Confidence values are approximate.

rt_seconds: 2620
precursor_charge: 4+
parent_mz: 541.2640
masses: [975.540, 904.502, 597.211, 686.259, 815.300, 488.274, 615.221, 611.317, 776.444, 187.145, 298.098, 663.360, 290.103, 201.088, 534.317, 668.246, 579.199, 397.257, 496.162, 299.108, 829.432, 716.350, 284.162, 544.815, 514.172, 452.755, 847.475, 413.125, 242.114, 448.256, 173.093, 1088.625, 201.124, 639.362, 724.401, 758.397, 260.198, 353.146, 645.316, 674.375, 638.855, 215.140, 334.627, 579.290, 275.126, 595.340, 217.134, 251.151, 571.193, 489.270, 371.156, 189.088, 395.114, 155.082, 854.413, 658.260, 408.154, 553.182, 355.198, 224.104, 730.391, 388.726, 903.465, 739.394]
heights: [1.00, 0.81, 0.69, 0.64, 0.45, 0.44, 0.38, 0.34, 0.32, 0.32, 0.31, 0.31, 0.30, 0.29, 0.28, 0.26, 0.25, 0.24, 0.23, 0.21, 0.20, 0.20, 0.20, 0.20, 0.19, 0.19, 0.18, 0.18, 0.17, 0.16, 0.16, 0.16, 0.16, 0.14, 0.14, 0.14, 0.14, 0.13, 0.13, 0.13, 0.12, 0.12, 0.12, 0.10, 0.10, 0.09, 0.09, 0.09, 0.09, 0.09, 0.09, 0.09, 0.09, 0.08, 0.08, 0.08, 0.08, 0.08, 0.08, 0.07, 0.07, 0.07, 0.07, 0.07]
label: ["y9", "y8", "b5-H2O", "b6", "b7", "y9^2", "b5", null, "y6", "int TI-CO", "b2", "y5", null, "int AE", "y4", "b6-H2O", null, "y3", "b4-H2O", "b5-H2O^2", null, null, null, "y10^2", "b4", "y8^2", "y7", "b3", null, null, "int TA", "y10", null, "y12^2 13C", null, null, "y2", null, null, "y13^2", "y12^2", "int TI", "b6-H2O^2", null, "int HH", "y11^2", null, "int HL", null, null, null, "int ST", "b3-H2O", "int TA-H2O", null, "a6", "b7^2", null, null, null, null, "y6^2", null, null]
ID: HC(+57.02)DTTAEASTIAGAIEHHLK (high, 99%)
Modified residues: carbamidomethylation on C2; Precursor error: +2.2 ppm; Intensity explained: 74%; Bond coverage: 17 of 19; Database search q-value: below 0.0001

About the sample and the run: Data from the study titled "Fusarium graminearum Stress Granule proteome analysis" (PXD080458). The origin of the sample is Fusarium graminearum. Conditions of this sample: extract: stress granule-enriched fraction. The protease here was trypsin. Measurements were performed with Q Exactive as the instrument.